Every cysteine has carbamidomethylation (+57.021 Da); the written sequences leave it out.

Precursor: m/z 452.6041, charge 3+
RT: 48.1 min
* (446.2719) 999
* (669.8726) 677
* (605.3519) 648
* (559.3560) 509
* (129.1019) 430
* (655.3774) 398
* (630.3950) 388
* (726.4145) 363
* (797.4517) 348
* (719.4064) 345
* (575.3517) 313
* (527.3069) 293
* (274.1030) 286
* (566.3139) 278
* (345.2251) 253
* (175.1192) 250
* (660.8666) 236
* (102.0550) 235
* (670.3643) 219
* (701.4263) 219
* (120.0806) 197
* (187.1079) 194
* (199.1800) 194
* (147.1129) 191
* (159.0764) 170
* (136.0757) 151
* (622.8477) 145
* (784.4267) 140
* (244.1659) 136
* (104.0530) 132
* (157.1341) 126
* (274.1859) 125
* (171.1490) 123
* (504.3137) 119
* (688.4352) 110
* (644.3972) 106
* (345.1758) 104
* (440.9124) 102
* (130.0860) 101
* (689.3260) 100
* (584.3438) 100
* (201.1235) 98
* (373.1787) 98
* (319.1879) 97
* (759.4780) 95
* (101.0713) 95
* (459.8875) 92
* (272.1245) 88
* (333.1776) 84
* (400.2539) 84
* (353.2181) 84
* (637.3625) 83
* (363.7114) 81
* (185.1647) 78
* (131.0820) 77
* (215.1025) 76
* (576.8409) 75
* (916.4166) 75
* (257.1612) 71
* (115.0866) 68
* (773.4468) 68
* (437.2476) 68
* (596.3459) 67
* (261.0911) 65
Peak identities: 175.12 is y1 +R, 274.19 is y2 +V, 345.23 is y3 +A, 446.27 is y4 +T, 559.36 is y5 +I, 630.40 is y6 +A, 701.43 is y7 +A, 400.25 is b4, 584.34 is b6 +PS, 655.38 is b7 +A, 726.41 is b8 +A, 363.71 is b8^2, 797.45 is b9 +A, 257.16 is y2-17, 605.35 is y13-18^2, 637.36 is b7-18, 319.19 is b7-18^2, 131.08 is int(SA-28), 159.08 is int(SA), 201.12 is int(VT)
Rank 1: KAVTPSAAAITAVR
Confidence: high
Runners-up: none in contention
Modifications: none | Formula: C59H106N18O18 | Neutral mass: 1354.790 Da | Order not fixed by the main ion series: K1-T4, P5-S6

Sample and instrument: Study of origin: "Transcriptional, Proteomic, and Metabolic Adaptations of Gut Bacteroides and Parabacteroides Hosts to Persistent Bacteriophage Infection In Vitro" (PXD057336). Digestion protease: trypsin. Fragmentation: HCD; instrument: Orbitrap Exploris 480.